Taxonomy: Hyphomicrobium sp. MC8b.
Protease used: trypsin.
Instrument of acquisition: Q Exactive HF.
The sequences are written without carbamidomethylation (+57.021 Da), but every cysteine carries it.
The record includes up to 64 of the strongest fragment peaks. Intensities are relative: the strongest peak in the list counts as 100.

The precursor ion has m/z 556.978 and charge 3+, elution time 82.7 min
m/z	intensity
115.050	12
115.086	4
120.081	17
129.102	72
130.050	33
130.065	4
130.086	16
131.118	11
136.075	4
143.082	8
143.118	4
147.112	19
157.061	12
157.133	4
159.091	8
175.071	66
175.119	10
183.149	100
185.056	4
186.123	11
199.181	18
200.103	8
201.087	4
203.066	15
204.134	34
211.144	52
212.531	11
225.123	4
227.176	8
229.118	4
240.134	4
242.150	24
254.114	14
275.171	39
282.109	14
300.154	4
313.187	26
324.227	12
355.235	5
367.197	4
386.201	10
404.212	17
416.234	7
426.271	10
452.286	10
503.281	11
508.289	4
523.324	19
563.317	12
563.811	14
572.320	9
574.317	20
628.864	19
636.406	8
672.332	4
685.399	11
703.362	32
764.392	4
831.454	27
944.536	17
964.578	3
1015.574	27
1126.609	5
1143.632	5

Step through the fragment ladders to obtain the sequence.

The precursor's neutral mass is 1667.912 Da, given m/z 556.978 and charge 3+.

y series from the C-terminal end, starting value H2O + H+ (19.018):
y1 147.112: +128.094 = K
y2 204.134: +57.022 = G
y3 275.171: +71.037 = A
y4 404.212: +129.041 = E
y5 503.281: +99.069 = V
y6 574.317: +71.036 = A
y7 703.362: +129.045 = E
y8 831.454: +128.092 = K
y9 944.536: +113.082 = L/I
y10 1015.574: +71.038 = A
y11 1143.632: +128.058 = Q
MH+ exceeds the last y ion by 525.29, corresponding to a gap, left open

So far the sequence reads {525.29}QALKEAVEAGK, with masses in place of the unread parts. L = Leu or Ile.

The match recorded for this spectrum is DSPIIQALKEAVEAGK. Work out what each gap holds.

- DSPII: calculated 525.280, observed 525.29
The whole peptide comes to 1667.909 Da, against 1667.912 measured.

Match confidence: near certain, 99%
Peaks accounted for: 147.112 (y1) | 204.134 (y2) | 275.171 (y3) | 404.212 (y4) | 503.281 (y5) | 574.317 (y6) | 703.362 (y7) | 831.454 (y8) | 416.234 (y8^2) | 944.536 (y9) | 1015.574 (y10) | 508.289 (y10^2) | 1143.632 (y11) | 572.320 (y11^2) | 628.864 (y12^2) | 685.399 (y13^2) | 203.066 (b2) | 129.102 (y1-H2O) | 130.086 (y1-NH3) | 186.123 (y2-H2O) | 386.201 (y4-H2O) | 1126.609 (y11-NH3) | 563.317 (y11-H2O^2) | 563.811 (y11-NH3^2) | 185.056 (b2-H2O) | 282.109 (b3-H2O) | 175.071 (a2) | 183.149 (int(PI-CO)) | 199.181 (int(II-CO)) | 200.103 (int(QA)) | 201.087 (int(EA)) | 211.144 (int(PI)) | 227.176 (int(II)) | 229.118 (int(VE)) | 242.150 (int(IQ)) | 300.154 (int(EAV)) | 313.187 (int(IQA)) | 324.227 (int(PII)) | 355.235 (int(IIQ)) | 426.271 (int(IIQA)) | 452.286 (int(PIIQ)) | 523.324 (int(PIIQA)) | 636.406 (int(PIIQAL))